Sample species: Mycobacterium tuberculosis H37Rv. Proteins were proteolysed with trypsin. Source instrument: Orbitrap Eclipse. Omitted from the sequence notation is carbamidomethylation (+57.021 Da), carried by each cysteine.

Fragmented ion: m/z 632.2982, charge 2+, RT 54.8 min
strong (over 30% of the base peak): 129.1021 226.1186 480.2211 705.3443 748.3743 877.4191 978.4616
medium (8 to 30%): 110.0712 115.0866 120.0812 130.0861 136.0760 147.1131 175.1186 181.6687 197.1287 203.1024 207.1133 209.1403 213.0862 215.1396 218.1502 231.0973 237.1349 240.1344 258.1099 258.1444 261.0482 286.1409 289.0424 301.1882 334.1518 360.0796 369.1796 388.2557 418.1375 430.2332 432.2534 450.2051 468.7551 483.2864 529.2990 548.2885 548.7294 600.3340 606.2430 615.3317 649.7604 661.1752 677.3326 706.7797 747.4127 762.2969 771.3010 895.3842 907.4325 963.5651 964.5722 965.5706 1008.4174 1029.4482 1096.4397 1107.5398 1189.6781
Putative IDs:
1. DGITEAECGIAK [0.99]
Formula: C51H86N14O21S
Precursor error: +0.5 ppm
Backbone bonds with an ion: 8 of 11
Stretches of unproven order: D1-I3, G9-I10
Annotated peaks:
129.1021	y1-18
130.0861	y1-17
147.1131	y1
218.1502	y2
258.1444	a3
286.1409	b3
369.1796	b4-18
388.2557	y4
418.1375	int(AECG)
548.2885	y5
677.3326	y6
748.3743	y7
877.4191	y8
978.4616	y9